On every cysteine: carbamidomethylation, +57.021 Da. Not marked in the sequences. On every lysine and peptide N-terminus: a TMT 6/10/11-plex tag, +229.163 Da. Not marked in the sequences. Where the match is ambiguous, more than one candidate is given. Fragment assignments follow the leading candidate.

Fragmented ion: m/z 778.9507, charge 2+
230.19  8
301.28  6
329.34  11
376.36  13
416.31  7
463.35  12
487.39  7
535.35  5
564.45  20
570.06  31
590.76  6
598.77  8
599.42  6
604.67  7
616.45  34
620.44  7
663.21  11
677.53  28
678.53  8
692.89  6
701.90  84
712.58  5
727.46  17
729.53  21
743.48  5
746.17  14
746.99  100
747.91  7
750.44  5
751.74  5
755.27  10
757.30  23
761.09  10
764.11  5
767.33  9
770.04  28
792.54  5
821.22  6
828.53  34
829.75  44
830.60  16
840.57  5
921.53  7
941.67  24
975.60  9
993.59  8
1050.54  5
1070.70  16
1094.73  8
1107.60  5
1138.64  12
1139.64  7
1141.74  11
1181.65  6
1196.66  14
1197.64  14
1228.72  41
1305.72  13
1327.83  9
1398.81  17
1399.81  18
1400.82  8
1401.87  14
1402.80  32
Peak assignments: a1 (301.28), b1 (329.34), y1 (376.36), b2 (416.31), y2 (463.35), b3 (487.39), y3 (564.45), b4-NH3 (599.42), b4 (616.45), y4 (727.46), b5 (729.53), precursor-H2O++ (770.04), y5 (828.53), b6 (830.60), y6 (941.67), b7-H2O (975.60), b7 (993.59), y7 (1070.70), b8 (1094.73), y8 (1141.74), b9 (1181.65), y9 (1228.72)
Call: VSAEITYTSK
Reliability: very strong
Mods: only the fixed ones
Formula: C64[13C]8H119N13[15N]2O22
Calculated mass: 1555.8863 Da
Share of listed intensity explained: 36%
Neutral mass: 1555.887 Da
Termini: one end was not made by the enzyme

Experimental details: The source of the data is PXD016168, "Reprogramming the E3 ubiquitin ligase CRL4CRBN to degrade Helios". Sampled organism(s): Homo sapiens. The sample: run type: fraction series; strain: Jurkat; material: cells; health: T-cell acute lymphoblastic leukemia cell line; time: 4 hours; tmt channels: vehicle (DMSO) x3, ALV1 1 µM, ALV2 1 µM; fraction: 13. Digestion enzyme: trypsin. Instrument and fragmentation method: Orbitrap Fusion Lumos, CID. Fragments were measured at unit resolution, so match them within 0.5 m/z.